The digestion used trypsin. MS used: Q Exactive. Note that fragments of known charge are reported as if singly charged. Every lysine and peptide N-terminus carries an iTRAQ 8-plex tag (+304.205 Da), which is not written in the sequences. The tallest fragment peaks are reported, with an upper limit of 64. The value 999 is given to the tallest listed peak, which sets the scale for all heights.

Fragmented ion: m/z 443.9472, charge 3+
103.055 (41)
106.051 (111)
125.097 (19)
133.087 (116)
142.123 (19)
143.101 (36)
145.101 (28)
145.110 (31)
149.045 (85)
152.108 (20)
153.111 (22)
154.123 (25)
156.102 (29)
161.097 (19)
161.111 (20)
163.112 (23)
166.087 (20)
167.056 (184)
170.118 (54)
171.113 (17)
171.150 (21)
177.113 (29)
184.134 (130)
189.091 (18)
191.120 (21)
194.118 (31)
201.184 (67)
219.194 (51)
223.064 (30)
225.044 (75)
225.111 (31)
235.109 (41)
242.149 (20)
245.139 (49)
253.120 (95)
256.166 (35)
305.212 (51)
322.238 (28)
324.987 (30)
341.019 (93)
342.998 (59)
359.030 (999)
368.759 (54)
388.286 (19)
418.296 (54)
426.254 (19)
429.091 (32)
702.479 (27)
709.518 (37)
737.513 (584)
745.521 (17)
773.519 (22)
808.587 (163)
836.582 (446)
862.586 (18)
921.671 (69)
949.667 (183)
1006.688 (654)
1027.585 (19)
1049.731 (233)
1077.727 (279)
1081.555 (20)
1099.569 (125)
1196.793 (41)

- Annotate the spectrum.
  1006.688 b4
737.513 b1
836.582 b2
1077.727 b5
1049.731 a5
949.667 b3
808.587 a2
106.051 y1
253.120 y2
921.671 a3
305.212 cleaved tag
235.109 y2-H2O
709.518 a1
242.149 LGA internal
171.113 LG internal

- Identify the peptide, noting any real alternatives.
  KVLGAFS [confident]

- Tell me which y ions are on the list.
  y1 and y2.